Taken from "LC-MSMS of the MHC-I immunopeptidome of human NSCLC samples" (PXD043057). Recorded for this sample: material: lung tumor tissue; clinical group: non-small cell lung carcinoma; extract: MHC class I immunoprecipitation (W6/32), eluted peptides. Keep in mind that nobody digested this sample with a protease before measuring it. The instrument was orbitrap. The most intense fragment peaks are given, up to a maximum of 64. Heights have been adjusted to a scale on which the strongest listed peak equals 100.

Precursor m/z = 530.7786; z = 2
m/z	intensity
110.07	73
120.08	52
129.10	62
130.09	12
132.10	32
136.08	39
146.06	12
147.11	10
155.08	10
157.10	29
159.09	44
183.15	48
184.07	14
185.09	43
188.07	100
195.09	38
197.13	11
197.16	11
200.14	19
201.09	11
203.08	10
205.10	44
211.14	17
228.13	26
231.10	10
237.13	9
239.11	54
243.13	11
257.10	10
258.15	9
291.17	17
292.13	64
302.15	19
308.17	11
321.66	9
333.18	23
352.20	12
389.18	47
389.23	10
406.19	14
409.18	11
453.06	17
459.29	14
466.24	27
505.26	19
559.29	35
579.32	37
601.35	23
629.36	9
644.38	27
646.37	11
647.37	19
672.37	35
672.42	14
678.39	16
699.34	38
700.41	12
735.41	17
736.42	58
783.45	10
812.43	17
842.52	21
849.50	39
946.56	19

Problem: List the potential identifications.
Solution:
  KEMGIIPSW (high)

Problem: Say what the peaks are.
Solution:
  159.09 imm(W)
  205.10 y1+
  258.15 b2+
  292.13 y2+
  389.18 b3+
  559.29 b5+
  644.38 a6+
  672.37 b6+

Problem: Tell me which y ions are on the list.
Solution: y1 and y2.

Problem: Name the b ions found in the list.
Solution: b2, b3, b5 and b6.

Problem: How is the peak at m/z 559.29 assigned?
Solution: At m/z 559.29 the ion is b5+, which denotes the first 5 residues (KEMGI), charge 1+.